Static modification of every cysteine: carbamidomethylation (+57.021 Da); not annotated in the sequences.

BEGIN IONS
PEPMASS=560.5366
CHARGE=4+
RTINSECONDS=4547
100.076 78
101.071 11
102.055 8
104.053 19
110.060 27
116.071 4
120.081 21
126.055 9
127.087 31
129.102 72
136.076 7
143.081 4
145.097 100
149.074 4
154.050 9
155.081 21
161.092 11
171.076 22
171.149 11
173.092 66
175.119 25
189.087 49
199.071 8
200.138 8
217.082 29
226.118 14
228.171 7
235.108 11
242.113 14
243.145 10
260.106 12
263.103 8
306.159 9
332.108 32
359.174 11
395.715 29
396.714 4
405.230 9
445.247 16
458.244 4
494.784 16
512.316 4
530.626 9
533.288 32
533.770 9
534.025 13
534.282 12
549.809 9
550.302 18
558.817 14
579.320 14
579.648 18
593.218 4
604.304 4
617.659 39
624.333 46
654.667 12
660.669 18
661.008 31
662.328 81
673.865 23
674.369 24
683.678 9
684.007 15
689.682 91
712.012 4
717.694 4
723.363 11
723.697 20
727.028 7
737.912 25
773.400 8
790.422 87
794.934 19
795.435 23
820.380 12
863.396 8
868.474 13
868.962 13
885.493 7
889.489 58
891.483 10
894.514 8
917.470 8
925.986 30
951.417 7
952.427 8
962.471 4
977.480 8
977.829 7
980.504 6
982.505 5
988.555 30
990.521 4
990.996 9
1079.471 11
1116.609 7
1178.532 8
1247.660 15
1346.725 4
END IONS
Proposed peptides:
  ATSEDFNKVMQVVKEQVMR	near certain
Elemental formula: C95H159N27O31S2; Monoisotopic mass: 2238.1137 Da; Explained intensity: 72%; Stretches of unproven order: none
Peak identities: y1 175.12; y2 306.16; y3 405.23; y4 533.29; y5 662.33; y6 790.42; y6 2+ 395.72; y7 889.49; y7 2+ 445.25; y8 988.56; y8 2+ 494.78; y9 1116.61; y9 2+ 558.82; y10 1247.66; y10 2+ 624.33; y11 1346.73; y11 2+ 673.87; y12 2+ 737.91; y13 2+ 794.93; y14 2+ 868.47; y14 3+ 579.32; y15 2+ 925.99; y15 3+ 617.66; y16 3+ 660.67; y17 3+ 689.68; y18 3+ 723.36; b2 173.09; y6-NH3 773.40; y9-H2O 2+ 549.81; y9-NH3 2+ 550.30; y15-NH3 2+ 917.47; b2-H2O 155.08; b3-H2O 242.11; a2 145.10; internal-TS-CO 161.09; internal-TS-H2O 171.08; internal-TS 189.09; internal-SE-H2O 199.07; internal-SE 217.08; internal-KV 228.17; internal-DF-CO 235.11; internal-NK 243.15; internal-MQ 260.11; internal-DF 263.10; internal-SED 332.11; internal-VMQ 359.17; internal-VMQV 458.24; immonium Q 101.07; immonium E 102.06; immonium M 104.05; immonium F 120.08; y16 3+ 13C 661.01; y11 2+ 13C 674.37; y18 3+ 13C 723.70; y13 2+ 13C 795.44

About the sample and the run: Material from Homo sapiens was analysed. Experimental condition: extract: whole proteome; method: triplex SILAC (light/medium/heavy), basic reversed-phase fractionation, Q Exactive; silac mix: light DMSO, medium lenalidomide 1 uM, heavy lenalidomide 10 uM; fraction: 01. Digestion enzyme: trypsin. Method used for fragmentation: HCD.